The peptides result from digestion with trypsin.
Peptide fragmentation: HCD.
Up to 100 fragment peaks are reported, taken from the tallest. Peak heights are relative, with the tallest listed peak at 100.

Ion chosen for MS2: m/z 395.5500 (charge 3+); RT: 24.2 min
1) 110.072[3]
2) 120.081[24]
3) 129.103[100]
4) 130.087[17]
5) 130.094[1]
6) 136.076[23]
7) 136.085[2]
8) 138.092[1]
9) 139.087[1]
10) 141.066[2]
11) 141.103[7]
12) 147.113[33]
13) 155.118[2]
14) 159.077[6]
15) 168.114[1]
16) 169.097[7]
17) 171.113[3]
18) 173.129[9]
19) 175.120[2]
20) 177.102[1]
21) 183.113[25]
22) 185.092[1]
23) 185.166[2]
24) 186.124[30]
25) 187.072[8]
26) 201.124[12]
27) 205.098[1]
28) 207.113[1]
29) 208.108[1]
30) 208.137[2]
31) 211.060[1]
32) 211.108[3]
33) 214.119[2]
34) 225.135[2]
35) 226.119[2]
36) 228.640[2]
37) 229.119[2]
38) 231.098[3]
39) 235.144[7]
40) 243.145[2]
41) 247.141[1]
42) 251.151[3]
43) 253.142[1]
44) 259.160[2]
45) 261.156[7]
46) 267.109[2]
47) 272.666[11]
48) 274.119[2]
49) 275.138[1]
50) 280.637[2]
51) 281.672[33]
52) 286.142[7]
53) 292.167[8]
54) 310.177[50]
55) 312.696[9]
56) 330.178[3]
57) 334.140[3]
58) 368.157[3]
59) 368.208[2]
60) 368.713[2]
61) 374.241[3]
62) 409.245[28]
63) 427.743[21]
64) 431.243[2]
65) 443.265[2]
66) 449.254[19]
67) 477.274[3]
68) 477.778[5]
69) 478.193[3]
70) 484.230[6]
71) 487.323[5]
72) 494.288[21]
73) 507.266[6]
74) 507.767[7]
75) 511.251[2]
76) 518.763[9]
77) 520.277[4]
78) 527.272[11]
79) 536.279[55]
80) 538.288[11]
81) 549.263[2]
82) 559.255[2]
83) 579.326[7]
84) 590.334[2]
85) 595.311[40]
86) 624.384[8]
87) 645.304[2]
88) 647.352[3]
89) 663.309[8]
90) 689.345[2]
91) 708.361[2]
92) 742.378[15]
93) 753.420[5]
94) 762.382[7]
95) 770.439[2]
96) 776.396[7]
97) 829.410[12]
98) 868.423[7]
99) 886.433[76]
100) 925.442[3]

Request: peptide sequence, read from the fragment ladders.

Neutral precursor mass: 1183.628 Da, from m/z 395.5500 at charge 3+.

y series, read from the C-terminus, starting from water plus a proton (19.018):
y1 147.113: +128.095 = K
y2 310.177: +163.064 = Y
y3 409.245: +99.068 = V
y4 538.288: +129.043 = E
y5 595.311: +57.023 = G
y6 742.378: +147.067 = F
y7 829.410: +87.032 = S
y8 886.433: +57.023 = G
What is left from the last y ion to MH+: 298.20 = residues left unassigned

Starting from a proton (1.007), the b series reads from the N-terminus:
b2 171.113: +170.106 = a gap consistent with A + V, or G + L/I
b(n) 443.265: +272.152 = residues left unassigned
b(n) 590.334: +147.069 = F
b(n) 647.352: +57.018 = G
b(n) 776.396: +129.044 = E
End of the b ladder to MH+ - H2O: 390.23 = residues left unassigned

From b 171.113, y 886.433 and the neutral mass: 128.10 = K

Sequence with mass gaps: [gap 170.106]KGSFGEVYK.

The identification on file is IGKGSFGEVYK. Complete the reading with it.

The gap of 170.106 is IG, calculated 170.106.
Peptide mass: 1183.624 Da (calculated).

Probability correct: 0.99
Fragment matches: 147.113 [y1], 310.177 [y2], 409.245 [y3], 538.288 [y4], 595.311 [y5], 742.378 [y6], 829.410 [y7], 886.433 [y8], 507.767 [y9(2+)], 536.279 [y10(2+)], 171.113 [b2], 443.265 [b5], 590.334 [b6], 647.352 [b7], 776.396 [b8], 129.103 [y1-18], 130.087 [y1-17], 292.167 [y2-18], 520.277 [y4-18], 868.423 [y8-18], 527.272 [y10-18(2+)], 141.103 [b3-18(2+)], 511.251 [b10-17(2+)], 159.077 [internal GE-28], 177.102 [internal FG-28], 186.124 [internal GK], 187.072 [internal GE], 201.124 [internal EV-28], 205.098 [internal FG], 211.108 [internal EV-18], 229.119 [internal EV], 243.145 [internal GKG], 286.142 [internal GEV], 330.178 [internal GKGS], 334.140 [internal FGE], 120.081 [immonium F], 136.076 [immonium Y]